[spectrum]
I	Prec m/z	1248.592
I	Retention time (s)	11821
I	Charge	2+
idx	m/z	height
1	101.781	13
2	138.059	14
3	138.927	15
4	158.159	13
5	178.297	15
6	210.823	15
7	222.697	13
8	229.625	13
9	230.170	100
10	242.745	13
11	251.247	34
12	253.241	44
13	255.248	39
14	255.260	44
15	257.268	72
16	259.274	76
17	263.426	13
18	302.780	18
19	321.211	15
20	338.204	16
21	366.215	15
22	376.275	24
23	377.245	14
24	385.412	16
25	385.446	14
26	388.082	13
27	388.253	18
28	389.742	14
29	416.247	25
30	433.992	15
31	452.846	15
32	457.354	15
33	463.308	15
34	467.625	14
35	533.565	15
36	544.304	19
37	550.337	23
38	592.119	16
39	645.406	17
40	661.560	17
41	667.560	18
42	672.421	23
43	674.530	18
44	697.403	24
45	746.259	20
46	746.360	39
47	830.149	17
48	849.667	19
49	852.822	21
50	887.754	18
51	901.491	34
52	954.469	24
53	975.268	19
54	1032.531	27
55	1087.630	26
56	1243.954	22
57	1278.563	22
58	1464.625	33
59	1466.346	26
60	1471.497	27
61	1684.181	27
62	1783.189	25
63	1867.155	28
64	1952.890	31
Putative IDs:
  [TMT6plex]-WQSDEC[Carbamidomethyl]MNAIMGFFSSK[TMT6plex] (prob. 0.99)
Chemical formula: C104[13C]8H168N24[15N]2O32S3
Intensity explained: 25%
Backbone bonds with an ion: 9 of 16
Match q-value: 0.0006
Observed mass: 2495.169 Da
Matched peaks: intact tag at 230.170, y1 at 376.275, a1 at 388.253, b1 at 416.247, y2 at 463.308, b2 at 544.304, y3 at 550.337, y4 at 697.403, b4 at 746.360, y6 at 901.491, y7 at 1032.531, b10 at 1464.625

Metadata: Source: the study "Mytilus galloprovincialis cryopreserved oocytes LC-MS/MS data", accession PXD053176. Taxon: Mytilus galloprovincialis. Sample conditions: material: oocytes; multiplexed conditions: seawater control, DMSO 1.5 M, ethylene glycol 1.5 M, each cryoprotectant with flash freezing or monitored slow freezing; fraction: 8. The digest was prepared with trypsin. The instrument in this experiment was LTQ Orbitrap Elite.